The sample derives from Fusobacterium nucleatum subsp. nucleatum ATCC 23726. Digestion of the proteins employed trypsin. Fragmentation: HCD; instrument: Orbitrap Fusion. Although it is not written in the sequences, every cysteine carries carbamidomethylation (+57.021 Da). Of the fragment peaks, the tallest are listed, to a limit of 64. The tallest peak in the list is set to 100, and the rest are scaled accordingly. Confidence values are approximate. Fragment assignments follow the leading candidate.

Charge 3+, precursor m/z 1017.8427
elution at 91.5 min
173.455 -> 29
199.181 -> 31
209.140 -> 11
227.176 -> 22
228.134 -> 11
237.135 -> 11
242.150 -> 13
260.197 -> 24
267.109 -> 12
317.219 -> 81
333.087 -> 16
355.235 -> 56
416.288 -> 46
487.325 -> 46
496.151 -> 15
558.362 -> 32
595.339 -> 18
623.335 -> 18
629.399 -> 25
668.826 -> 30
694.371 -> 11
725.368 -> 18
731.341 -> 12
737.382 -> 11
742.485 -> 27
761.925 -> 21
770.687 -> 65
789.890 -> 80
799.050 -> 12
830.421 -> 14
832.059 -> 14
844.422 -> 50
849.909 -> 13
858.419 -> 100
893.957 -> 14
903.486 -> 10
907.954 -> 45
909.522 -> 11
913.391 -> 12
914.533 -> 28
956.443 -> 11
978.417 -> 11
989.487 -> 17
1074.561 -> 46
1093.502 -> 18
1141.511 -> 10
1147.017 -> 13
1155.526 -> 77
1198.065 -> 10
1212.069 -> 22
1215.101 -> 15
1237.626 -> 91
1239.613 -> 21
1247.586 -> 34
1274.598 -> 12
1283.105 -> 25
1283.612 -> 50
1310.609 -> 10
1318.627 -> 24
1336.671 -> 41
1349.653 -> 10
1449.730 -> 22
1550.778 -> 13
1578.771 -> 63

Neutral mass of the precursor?
3050.506 Da, i.e. (m/z − 1.00728) × 3.

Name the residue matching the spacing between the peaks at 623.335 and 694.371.
Gap 71.036: alanine (A), residue mass 71.037.

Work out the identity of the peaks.
y2 +LK 260.197
y3 +G 317.219
y4 +V 416.288
y5 +A 487.325
y6 +A 558.362
y7 +A 629.399
y8 +I 742.485
y10 +GD 914.533
y11 +C 1074.561
y12 +Y 1237.626
y14^2 +HV 737.382
y22^2 1215.101
b2 +IL 227.176
b3 +Q 355.235
b5 +MH 623.335
b6 +A 694.371
b11^2 668.826
b12 +I 1449.730
b12^2 725.368
b13 +E 1578.771
b13^2 789.890
b14^2 +H 858.419
b15^2 +V 907.954
b16^2 +Y 989.487
b19^2 +CGD 1155.526
b20^2 +I 1212.069
b21^2 +A 1247.586
b22^2 +A 1283.105
b23^2 +A 1318.627
b14-17^2 849.909
b19-17^2 1147.017
b22-17^2 1274.598
a2 199.181
a5 595.339
a13 1550.778
HV-28 internal 209.140
AVG internal 228.134
HV internal 237.135
LQ internal 242.150
EH internal 267.109
CGD internal 333.087
YCGD internal 496.151
b22^2 13C 1283.612

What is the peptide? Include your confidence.
ILQMHANNREEIEHVYCGDIAAAVGLK (secure)

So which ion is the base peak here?
m/z 858.419, ion b14^2, the first 14 residues (ILQMHANNREEIEH), charge 2+.

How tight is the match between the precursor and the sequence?
That is an error of -0.1 ppm, since the calculated m/z is 1017.8428.

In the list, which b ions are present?
b2, b3, b5, b6, b11, b12, b13, b14, b15, b16, b19, b20, b21, b22 and b23.

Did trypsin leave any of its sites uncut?
The number of missed sites is 1: after R9.